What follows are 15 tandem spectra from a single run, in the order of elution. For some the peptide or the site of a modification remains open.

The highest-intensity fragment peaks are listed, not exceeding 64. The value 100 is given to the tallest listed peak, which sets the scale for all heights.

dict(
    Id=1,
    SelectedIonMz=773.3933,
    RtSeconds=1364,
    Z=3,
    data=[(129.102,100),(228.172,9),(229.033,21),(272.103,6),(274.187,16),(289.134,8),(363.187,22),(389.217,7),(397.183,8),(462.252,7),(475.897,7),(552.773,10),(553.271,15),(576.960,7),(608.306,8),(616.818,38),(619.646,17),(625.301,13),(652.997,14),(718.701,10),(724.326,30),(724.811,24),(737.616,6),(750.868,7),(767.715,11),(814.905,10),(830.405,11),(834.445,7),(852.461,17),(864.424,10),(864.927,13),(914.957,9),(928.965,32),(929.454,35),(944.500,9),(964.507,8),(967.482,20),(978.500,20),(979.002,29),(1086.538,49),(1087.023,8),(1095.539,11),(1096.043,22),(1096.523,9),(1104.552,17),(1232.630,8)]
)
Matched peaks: y3 +KSE (363.187) | y4 +V (462.252) | y11 (1086.538) | y21++ (1095.539) | b2 +KC[Carbamidomethyl] (289.134) | b8 (830.405) | b9 +H (967.482) | b10 +H (1104.552) | b10++ (552.773) | b11 +K (1232.630) | b11++ (616.818) | b15++ (750.868) | b16++ +Q (814.905) | b18++ +VE (928.965) | b19++ +V (978.500) | y21-NH3++ (1087.023) | b2-NH3 (272.103) | b11-NH3++ (608.306) | precursor-NH3+++ (767.715) | internal-PGGGQ (397.183) | b19++ isotope (979.002) | y21++ isotope (1096.043)
Potential peptides: {"KC[Carbamidomethyl]GSLGNIHHKPGGGQVEVKSE": "90%"}
PTMs: carbamidomethylation on C2
From protein: Microtubule-associated protein tau (MAPT, P10636)
Taxon: Homo sapiens

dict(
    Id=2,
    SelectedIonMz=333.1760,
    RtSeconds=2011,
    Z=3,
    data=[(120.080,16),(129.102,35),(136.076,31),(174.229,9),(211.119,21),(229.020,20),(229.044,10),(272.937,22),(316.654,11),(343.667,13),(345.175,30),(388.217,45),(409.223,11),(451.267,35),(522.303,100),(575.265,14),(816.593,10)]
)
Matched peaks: y3 +RYL (451.267) | y4 +A (522.303) | b3 +KSE (345.175) | b6-NH3++ (343.667) | Y immonium (136.076)
Potential peptides: {"KSEMARYL": "90%"}
PTMs: none
From protein: Neurofilament light polypeptide (NEFL, P07196)
Taxon: Homo sapiens

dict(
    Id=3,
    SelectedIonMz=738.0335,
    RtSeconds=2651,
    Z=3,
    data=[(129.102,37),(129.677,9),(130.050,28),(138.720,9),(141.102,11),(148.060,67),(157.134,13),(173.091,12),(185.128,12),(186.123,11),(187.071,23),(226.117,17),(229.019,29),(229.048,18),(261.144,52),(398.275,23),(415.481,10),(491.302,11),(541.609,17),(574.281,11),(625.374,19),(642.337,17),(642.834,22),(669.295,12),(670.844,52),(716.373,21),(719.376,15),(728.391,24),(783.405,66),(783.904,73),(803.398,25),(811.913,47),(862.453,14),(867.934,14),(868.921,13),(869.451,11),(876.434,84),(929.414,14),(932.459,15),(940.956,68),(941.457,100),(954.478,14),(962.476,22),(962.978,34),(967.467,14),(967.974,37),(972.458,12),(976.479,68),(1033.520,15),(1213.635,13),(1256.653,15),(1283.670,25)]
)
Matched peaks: y1 +E (148.060) | y2 +L (261.144) | y9 (929.414) | b12 (1283.670) | b12++ (642.337) | b13++ +G (670.844) | b14++ +P (719.376) | b15++ +Q (783.405) | b16++ +G (811.913) | b17++ +E (876.434) | b18++ +E (940.956) | b19++ +A (976.479) | y1-H2O (130.050) | b16-NH3++ (803.398) | b19-H2O++ (967.467) | b19-NH3++ (967.974) | internal-LA-CO (157.134) | internal-LA (185.128) | internal-EG (187.071) | internal-PQ (226.117) | b12++ isotope (642.834) | b15++ isotope (783.904) | b18++ isotope (941.457)
Potential peptides: {"KEREGTLAQQAAGPQGEEALE": "90%"}
PTMs: none
From protein: MAP7 domain-containing protein 2 (MAP7D2, Q96T17)
Taxon: Homo sapiens

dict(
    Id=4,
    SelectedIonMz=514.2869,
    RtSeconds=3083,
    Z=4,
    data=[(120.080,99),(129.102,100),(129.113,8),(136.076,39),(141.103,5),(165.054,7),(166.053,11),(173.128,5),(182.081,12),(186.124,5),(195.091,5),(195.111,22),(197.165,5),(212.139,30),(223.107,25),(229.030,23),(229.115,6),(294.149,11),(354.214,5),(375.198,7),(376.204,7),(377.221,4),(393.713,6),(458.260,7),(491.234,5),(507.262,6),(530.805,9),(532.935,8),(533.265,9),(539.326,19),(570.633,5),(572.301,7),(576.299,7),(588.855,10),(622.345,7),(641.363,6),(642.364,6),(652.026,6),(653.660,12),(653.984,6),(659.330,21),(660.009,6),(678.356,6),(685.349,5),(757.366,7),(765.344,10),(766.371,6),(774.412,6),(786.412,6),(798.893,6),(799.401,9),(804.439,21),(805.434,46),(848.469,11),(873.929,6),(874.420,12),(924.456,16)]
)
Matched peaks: y1 +M[Oxidation] (166.053) | y2 +K (294.149) | y5 +GGV (507.262) | y7 +EE (765.344) | y13++ (678.356) | b4 (458.260) | b10++ (539.326) | b11++ +V (588.855) | y6-CH4SO (572.301) | b2-H2O (212.139) | b10-NH3++ (530.805)
Potential peptides: {"KTVEIKAIGHVIEEGGVKM[Oxidation]": "90%"}
PTMs: oxidation on M19
From protein: Neuronal-specific septin-3 (SEPTIN3, Q9UH03)
Taxon: Homo sapiens

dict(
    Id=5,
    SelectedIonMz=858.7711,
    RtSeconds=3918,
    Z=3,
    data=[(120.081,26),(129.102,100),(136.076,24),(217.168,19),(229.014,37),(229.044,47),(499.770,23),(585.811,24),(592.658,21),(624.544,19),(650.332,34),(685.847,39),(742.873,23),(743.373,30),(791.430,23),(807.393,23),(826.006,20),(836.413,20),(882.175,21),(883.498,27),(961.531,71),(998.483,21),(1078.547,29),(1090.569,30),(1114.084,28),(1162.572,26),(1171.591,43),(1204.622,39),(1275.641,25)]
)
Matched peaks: y7 (791.430) | y9 +GL (961.531) | y10 +E (1090.569) | y11 +N (1204.622) | y12 +A (1275.641) | b7 (883.498) | b8++ +D (499.770) | b10++ +AT (585.811) | b11++ +E (650.332) | b12++ +A (685.847) | b13++ +N (742.873) | b14++ +E (807.393) | b19++ (1078.547) | b21++ +VS (1171.591) | b21-H2O++ (1162.572) | b13++ isotope (743.373)
Potential peptides: {"KLQRELDDATEANEGLSREVSTL": "90%"}
PTMs: none
From protein: Myosin-10 (MYH10, P35580)
Taxon: Homo sapiens

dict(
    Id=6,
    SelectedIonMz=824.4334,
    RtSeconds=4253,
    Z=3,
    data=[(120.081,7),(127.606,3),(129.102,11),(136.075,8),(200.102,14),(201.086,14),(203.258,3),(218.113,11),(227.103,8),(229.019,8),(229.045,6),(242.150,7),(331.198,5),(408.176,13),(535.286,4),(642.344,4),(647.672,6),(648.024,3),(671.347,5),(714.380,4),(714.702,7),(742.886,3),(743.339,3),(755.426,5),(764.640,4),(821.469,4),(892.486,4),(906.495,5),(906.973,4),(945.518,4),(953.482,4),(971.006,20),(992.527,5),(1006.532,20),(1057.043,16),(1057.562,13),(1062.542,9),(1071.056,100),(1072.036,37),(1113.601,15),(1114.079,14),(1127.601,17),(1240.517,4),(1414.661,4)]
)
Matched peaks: y2 +QA (218.113) | y3 +I (331.198) | b12++ (755.426) | b15++ +QSS (906.495) | b16++ +E (971.006) | b17++ +A (1006.532) | b18++ +E (1071.056) | b19++ +I (1127.601) | y2-H2O (200.102) | y2-NH3 (201.086) | y12-H2O++ (671.347) | b18-NH3++ (1062.542) | internal-IQ (242.150)
Potential peptides: {"KRSIQEELQQLRQSSEAEIQA": "90%"}
PTMs: none
From protein: Plectin (PLEC, Q15149)
Taxon: Homo sapiens

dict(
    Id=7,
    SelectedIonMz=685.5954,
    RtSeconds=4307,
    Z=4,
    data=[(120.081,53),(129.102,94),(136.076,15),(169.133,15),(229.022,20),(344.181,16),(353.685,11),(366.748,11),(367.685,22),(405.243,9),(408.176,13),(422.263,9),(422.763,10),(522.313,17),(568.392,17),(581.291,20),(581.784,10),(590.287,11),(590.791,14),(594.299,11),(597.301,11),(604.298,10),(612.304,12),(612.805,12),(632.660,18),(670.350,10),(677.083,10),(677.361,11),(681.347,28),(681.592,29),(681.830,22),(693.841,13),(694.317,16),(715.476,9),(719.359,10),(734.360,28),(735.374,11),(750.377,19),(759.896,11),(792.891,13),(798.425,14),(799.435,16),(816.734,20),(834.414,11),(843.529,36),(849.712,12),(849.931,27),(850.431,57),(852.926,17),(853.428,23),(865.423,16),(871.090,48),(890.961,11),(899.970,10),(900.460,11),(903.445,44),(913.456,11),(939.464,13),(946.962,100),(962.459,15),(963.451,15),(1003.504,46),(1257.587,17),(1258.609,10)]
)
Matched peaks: y13++ (759.896) | y15++ +GE (852.926) | y16++ +T (903.445) | y17++ +S (946.962) | y18++ +L (1003.504) | y22+++ (816.734) | y22++++ (612.805) | y23+++ +Y (871.090) | b5 (597.301) | b6 +H (734.360) | b6++ (367.685) | F immonium (120.081) | Y immonium (136.076) | y15++ isotope (853.428)
Potential peptides: {"KYGFTHLSTGELLREELASESERS": "90%"}
PTMs: none
From protein: Adenylate kinase isoenzyme 5 (AK5, Q9Y6K8)
Taxon: Homo sapiens
Probable co-eluting peptide: KRALVFQPVAELKDQTDFEHRIP/4 at m/z 685.12, with y4 (522.313) | b5 (568.392) | y6 (798.425) | y7 (913.456) | y10 (1257.587)

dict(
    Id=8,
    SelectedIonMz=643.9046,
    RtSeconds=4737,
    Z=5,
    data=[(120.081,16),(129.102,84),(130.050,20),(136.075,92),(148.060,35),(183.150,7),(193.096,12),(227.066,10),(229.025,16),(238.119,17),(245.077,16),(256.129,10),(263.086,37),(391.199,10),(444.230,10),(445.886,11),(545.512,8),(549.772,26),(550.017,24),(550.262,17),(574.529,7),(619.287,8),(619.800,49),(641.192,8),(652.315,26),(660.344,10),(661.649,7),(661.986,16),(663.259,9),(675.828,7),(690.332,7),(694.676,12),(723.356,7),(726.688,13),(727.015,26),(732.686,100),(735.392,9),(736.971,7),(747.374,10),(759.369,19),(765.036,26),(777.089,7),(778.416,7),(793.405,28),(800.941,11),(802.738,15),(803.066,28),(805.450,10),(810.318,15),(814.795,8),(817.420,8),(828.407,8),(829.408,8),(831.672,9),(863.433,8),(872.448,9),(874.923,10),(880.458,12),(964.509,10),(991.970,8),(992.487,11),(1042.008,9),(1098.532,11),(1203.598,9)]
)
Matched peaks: y1 +E (148.060) | y2 +D (263.086) | y7 (810.318) | b7 (828.407) | b11++ (619.287) | b12++ +L (675.828) | b15++ +FHN (874.923) | b17++ +PH (991.970) | b17+++ (661.649) | b18+++ +V (694.676) | b19++ +N (1098.532) | b19+++ (732.686) | b20+++ +P (765.036) | b21++ +L (1203.598) | b21+++ (802.738) | y1-H2O (130.050) | y2-H2O (245.077) | internal-PTG-H2O (238.119) | internal-PTG (256.129) | internal-PTGYED (663.259) | F immonium (120.081) | Y immonium (136.075) | b21+++ isotope (803.066) | b7 isotope (829.408)
Potential peptides: {"KPFPWGDGNHTLFHNPHVNPLPTGYEDE": "90%"}
PTMs: none
From protein: Cytochrome c oxidase subunit 6A1, mitochondrial (COX6A1, P12074)
Taxon: Homo sapiens

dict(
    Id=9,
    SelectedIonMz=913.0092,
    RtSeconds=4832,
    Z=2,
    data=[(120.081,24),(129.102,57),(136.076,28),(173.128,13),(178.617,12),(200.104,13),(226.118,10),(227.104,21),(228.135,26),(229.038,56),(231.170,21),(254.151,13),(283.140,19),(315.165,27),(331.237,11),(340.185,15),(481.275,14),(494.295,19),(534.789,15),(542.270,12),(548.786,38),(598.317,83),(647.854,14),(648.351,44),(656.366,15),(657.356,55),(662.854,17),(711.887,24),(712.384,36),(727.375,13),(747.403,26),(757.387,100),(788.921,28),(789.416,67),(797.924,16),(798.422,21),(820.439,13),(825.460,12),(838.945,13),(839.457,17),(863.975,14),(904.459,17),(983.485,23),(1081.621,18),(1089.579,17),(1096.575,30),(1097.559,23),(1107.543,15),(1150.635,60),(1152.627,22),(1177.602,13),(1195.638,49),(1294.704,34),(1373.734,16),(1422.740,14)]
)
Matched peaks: y2 +VL (231.170) | b6 (757.387) | b8 +PE (983.485) | b9 +I (1096.575) | b9++ (548.786) | b10 +V (1195.638) | b10++ (598.317) | b11 +V (1294.704) | b11++ (647.854) | b12 +Q (1422.740) | b12++ (711.887) | b13++ +A (747.403) | b14++ +T (797.924) | b10-H2O (1177.602) | b14-H2O++ (788.921) | b14-NH3++ (789.416) | b15-NH3++ (838.945) | internal-QA (200.104) | internal-PE (227.104) | internal-VQ (228.135) | internal-PEI (340.185) | b12++ isotope (712.384) | b14++ isotope (798.422)
Potential peptides: {"KRDIEDPEIVVQATVL": "99%"}
PTMs: none
From protein: Pyridoxal kinase (PDXK, O00764)
Taxon: Homo sapiens

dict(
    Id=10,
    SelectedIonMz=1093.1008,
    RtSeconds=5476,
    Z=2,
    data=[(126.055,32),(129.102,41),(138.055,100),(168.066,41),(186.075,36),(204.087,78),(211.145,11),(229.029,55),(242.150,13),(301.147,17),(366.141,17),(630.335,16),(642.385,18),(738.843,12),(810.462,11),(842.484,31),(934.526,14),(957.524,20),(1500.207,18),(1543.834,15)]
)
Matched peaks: y6 (642.385) | b6 (630.335) | b8 +LV (842.484) | b9 +D (957.524) | b14 (1543.834) | y3-H2O (301.147)
Potential peptides: {"KISDSVLVDIKDTEPLIQTA": "60%"}

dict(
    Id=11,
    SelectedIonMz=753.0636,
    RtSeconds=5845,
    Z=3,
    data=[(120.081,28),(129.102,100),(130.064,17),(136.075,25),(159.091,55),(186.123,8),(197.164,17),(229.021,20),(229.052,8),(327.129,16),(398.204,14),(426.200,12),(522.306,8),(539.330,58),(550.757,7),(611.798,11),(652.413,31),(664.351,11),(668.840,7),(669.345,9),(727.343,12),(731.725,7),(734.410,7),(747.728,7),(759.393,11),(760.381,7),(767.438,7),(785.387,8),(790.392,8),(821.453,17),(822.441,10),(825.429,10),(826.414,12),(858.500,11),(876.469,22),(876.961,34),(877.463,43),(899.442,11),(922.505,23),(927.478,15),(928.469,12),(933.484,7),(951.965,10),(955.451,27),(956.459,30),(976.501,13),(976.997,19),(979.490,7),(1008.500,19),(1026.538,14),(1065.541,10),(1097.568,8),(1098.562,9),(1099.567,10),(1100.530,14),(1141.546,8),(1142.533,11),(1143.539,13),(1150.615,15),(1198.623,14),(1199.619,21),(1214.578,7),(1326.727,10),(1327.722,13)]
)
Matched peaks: y6 (734.410) | y7 +S (821.453) | y8 +T (922.505) | y10 +DL (1150.615) | y17++ (951.965) | y18++ +L (1008.500) | b7 (759.393) | b9 +YG (979.490) | b11++ +KD (611.798) | y8-CH4SO (858.500) | y16-H2O++ (899.442) | y18-CH4SO++ (976.501) | Y immonium (136.075) | y18-CH4SO++ isotope (976.997)
Potential peptides: {"KILSSDDYGKDLTSVM[Oxidation]RLLS": "90%"}
PTMs: oxidation on M16
From protein: Spectrin beta chain, non-erythrocytic 1 (SPTBN1, Q01082)
Taxon: Homo sapiens

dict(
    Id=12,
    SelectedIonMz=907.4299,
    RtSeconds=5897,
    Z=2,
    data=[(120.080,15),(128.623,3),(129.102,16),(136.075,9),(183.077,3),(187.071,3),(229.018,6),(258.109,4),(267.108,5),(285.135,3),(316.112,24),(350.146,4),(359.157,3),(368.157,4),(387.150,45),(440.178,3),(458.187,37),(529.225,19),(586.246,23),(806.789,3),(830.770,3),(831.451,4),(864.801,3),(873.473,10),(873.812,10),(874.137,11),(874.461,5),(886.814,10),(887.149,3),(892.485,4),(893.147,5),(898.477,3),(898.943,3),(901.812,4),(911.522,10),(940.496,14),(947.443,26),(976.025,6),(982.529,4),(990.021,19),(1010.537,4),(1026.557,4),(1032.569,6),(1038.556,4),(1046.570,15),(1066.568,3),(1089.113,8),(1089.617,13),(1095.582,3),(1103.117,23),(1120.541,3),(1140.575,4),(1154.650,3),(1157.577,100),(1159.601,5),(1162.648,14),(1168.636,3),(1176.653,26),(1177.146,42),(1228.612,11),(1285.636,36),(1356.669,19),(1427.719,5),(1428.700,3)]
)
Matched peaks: y7 (947.443) | y9 +PL (1157.577) | y10 +A (1228.612) | y11 +G (1285.636) | y12 +A (1356.669) | y13 +A (1427.719) | b3 +[Acetyl]-SAD (316.112) | b4 +A (387.150) | b5 +A (458.187) | b6 +A (529.225) | b7 +G (586.246) | b2-H2O (183.077) | b5-H2O (440.178) | a4 (359.157) | internal-AD (187.071) | internal-ADA (258.109)
Potential peptides: {"[Acetyl]-SADAAAGAPLPRLC[Carbamidomethyl]C[Carbamidomethyl]LE": "90%"}
PTMs: acetylation on the N-terminus, carbamidomethylation on C14 and carbamidomethylation on C15
From protein: Na(+)/H(+) exchange regulatory cofactor NHE-RF1 (NHERF1, O14745)
Taxon: Homo sapiens

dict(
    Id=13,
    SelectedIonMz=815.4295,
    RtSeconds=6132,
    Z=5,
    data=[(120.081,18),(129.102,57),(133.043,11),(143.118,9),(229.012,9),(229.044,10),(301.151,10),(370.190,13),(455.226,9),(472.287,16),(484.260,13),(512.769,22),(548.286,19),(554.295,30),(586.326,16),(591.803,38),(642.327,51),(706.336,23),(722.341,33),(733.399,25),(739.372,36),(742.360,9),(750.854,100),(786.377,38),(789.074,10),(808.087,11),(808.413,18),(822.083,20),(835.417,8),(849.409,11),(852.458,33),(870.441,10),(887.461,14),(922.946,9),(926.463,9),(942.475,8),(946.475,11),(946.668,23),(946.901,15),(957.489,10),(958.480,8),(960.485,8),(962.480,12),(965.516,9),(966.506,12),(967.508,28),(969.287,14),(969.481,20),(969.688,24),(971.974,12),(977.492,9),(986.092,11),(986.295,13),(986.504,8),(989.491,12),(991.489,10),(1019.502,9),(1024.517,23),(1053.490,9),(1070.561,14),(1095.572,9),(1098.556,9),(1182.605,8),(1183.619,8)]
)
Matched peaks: y12++ (706.336) | y25+++ (887.461) | b10 (957.489) | b11 +L (1070.561) | y17-NH3++ (946.475) | y18-H2O++ (989.491) | C(cam) immonium (133.043)
Potential peptides: {"KILDVGC[Carbamidomethyl]GGGLLTEPLGRLGASVIGIDPVDENIKTAQC[Carbamidomethyl]H": "60%"}

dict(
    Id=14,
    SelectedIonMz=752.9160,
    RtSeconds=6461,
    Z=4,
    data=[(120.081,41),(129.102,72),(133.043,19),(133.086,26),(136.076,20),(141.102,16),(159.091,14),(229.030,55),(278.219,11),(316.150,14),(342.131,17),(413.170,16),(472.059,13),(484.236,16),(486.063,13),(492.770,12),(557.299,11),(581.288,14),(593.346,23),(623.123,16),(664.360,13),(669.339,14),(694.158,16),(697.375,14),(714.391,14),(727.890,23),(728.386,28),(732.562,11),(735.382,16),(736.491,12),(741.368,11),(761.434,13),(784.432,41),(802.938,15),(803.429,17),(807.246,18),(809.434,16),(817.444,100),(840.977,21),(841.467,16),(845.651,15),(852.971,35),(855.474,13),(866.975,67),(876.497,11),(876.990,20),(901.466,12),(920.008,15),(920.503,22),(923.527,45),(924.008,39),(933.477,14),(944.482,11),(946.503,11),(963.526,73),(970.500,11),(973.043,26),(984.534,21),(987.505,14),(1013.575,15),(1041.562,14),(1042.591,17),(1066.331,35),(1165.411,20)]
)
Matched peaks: y9++ (557.299) | y12++ +ELV (727.890) | y13++ +L (784.432) | y14++ +L (840.977) | y15++ +A (876.497) | y16++ +S (920.008) | y17++ +S (963.526) | b9 (984.534) | b9++ (492.770) | W immonium (159.091) | y12++ isotope (728.386) | y16++ isotope (920.503)
Potential peptides: {"KALLDSLNEVSSALLELVPWRAREGLE": "90%"}
PTMs: none
From protein: Dystonin (DST, Q03001)
Taxon: Homo sapiens

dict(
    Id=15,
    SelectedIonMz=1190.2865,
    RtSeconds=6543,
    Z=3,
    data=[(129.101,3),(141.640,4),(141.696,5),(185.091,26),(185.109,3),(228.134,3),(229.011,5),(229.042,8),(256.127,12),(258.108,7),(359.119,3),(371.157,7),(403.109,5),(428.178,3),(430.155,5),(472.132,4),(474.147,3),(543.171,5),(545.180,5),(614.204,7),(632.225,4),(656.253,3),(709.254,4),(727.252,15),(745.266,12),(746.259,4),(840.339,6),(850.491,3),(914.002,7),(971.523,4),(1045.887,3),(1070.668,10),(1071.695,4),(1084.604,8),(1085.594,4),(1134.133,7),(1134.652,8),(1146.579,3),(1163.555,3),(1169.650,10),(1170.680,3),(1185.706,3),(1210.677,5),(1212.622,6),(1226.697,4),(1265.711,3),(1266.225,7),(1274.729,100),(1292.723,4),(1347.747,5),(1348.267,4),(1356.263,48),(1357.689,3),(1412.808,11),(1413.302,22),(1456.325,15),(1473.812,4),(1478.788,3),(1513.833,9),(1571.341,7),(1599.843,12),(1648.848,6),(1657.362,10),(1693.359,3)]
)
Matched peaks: y9 (1070.668) | y10 +D (1185.706) | y15++ (914.002) | y16++ +D (971.523) | y18++ +LI (1084.604) | y19++ +V (1134.133) | y20++ +A (1169.650) | y22++ +PI (1274.729) | y23++ +Y (1356.263) | y24++ +L (1412.808) | y25++ +S (1456.325) | y26++ +D (1513.833) | y27++ +D (1571.341) | y28++ +G (1599.843) | y29++ +D (1657.362) | b2 +[Acetyl]-AA (185.091) | b3 +A (256.127) | b4 +D (371.157) | b5 +G (428.178) | b8 +DDS (745.266) | y1-H2O (129.101) | y22-H2O++ (1265.711) | y22-NH3++ (1266.225) | y23-NH3++ (1347.747) | y29-NH3++ (1648.848) | b8-H2O (727.252) | b9-H2O (840.339) | a3 (228.134) | internal-AAD (258.108) | internal-NED (359.119) | internal-DGDD (403.109) | y24++ isotope (1413.302)
Potential peptides: {"[Acetyl]-AAADGDDSLYPIAVLIDELRNEDVQLRLNSIK": "99%"}
PTMs: acetylation on the N-terminus
From protein: Serine/threonine-protein phosphatase 2A 65 kDa regulatory subunit A alpha isoform (PPP2R1A, P30153)
Taxon: Homo sapiens

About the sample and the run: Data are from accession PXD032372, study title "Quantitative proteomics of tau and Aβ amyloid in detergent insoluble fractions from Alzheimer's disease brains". Organism(s): Homo sapiens. Experimental condition: material: frontal cortex; clinical group: Alzheimer's disease. Digestion of the proteins employed Lys-N. Fragmentation by HCD; spectra measured on Orbitrap Eclipse.